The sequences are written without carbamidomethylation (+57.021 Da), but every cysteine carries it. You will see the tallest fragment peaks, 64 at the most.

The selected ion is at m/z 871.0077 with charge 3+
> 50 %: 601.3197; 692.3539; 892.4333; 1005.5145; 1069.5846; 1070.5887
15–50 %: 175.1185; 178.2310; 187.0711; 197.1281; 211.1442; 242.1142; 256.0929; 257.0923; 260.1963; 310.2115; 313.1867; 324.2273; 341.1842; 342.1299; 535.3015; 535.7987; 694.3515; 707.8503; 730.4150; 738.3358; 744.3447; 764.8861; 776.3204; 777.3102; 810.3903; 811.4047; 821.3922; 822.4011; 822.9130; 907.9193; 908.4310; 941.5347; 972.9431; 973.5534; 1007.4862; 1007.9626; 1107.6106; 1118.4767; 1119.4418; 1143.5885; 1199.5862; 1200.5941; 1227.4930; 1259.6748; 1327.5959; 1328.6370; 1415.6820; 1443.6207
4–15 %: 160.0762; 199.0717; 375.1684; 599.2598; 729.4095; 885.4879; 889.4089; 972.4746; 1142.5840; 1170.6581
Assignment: ADS[Phospho]FS[Phospho]EGDDLSQGHLAEPCFLR, 0.85
Modified residues: phosphorylation on S3 and phosphorylation on S5
Theoretical neutral mass: 2610.0135 Da
Precursor mass error: -4.7 ppm
Share of listed intensity explained: 25%
Bond coverage: 10 of 21
Taxon: Mus musculus
Order taken from the database: A1-D2, S3-E6, G7-L10, S11-Q12, P18-L21
Identified fragments:
| m/z | ion |
|---|---|
| 175.1185 | y1+ |
| 187.0711 | b2+ |
| 256.0929 | b3-H3PO4+ |
| 692.3539 | y5+ |
| 707.8503 | y12++ |
| 821.3922 | y6+ |
| 892.4333 | y7+ |
| 907.9193 | y16++ |
| 1005.5145 | y8+ |
| 1142.5840 | y9+ |
| 1143.5885 | y9+ isotope |
| 1199.5862 | y10+ |
| 1200.5941 | y10+ isotope |

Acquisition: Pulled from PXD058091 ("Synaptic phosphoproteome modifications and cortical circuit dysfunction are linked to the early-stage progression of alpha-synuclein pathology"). Sample source (organism): Mus musculus. Sample details: strain: C57; material: sensorimotor cortex homogenate; treatment: alpha-synuclein preformed fibrils; time: 3 months post-injection; extract: phosphopeptide enrichment (PolyMAC). Enzymatic digestion was performed using trypsin. Instrument: Orbitrap Fusion Lumos, HCD.